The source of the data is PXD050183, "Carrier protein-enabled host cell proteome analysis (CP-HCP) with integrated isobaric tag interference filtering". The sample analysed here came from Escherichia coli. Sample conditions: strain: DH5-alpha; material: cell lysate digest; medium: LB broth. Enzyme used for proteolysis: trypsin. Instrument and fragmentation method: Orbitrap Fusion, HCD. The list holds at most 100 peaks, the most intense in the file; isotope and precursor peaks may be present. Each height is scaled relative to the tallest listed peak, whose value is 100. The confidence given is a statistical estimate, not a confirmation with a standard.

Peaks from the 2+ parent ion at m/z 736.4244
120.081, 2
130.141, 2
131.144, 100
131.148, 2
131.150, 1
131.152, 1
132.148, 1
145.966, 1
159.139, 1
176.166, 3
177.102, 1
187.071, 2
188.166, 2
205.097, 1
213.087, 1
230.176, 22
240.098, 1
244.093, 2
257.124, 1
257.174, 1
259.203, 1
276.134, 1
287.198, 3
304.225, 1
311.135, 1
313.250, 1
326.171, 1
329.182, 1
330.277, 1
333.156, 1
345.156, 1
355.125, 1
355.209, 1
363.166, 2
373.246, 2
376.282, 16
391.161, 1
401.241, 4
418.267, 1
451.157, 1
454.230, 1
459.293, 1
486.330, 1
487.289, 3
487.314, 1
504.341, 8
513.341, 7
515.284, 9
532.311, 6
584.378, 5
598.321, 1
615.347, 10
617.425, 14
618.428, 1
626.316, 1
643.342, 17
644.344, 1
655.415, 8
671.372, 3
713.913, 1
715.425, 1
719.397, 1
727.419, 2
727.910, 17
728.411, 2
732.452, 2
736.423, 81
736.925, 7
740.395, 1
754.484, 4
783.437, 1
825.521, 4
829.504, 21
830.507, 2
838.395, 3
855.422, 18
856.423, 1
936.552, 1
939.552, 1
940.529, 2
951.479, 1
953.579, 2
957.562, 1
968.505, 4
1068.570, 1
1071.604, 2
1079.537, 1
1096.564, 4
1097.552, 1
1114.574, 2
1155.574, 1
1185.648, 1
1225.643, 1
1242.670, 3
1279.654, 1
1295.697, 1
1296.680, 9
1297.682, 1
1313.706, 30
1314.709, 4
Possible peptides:
* [+229.1629]-GNNQPDIQK[+229.1629] - 99%
Mods: a TMT 6/10/11-plex tag on the N-terminus and a TMT 6/10/11-plex tag on K9 | Chemical formula: C57[13C]8H108N16[15N]2O20 | Calculated mass: 1470.8196 Da | Bonds covered: 8 of 8 | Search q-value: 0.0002 | Protein: Outer membrane protein Slp (slp, P37194) | Protein positions: 28-36 | Stretches of unproven order: none
Peak labels: 130.14 -> reporter; 131.14 -> reporter; 131.15 -> reporter; 131.15 -> reporter; 131.15 -> reporter; 213.09 -> int(PD); 259.20 -> a(1); 287.20 -> b(1); 326.17 -> int(PDI); 373.25 -> a(2); 376.28 -> y(1); 401.24 -> b(2); 454.23 -> int(QPDI); 486.33 -> y(2)-H2O; 487.29 -> a(3); 487.31 -> y(2)-NH3; 504.34 -> y(2); 515.28 -> b(3); 615.35 -> a(4); 617.43 -> y(3); 618.43 -> y(3) iso1; 626.32 -> b(4)-NH3; 643.34 -> b(4); 644.34 -> b(4) iso1; 715.43 -> y(4)-NH3; 727.42 -> p-H2O++; 727.91 -> p-NH3++; 728.41 -> p-NH3++ iso1; 732.45 -> y(4); 736.42 -> p++; 736.93 -> p++ iso1; 740.40 -> b(5); 829.50 -> y(5); 830.51 -> y(5) iso1; 838.40 -> b(6)-NH3; 855.42 -> b(6); 856.42 -> b(6) iso1; 939.55 -> y(6)-H2O; 940.53 -> y(6)-NH3; 951.48 -> b(7)-NH3; 957.56 -> y(6); 968.51 -> b(7); 1068.57 -> a(8); 1071.60 -> y(7); 1079.54 -> b(8)-NH3; 1096.56 -> b(8); 1185.65 -> y(8)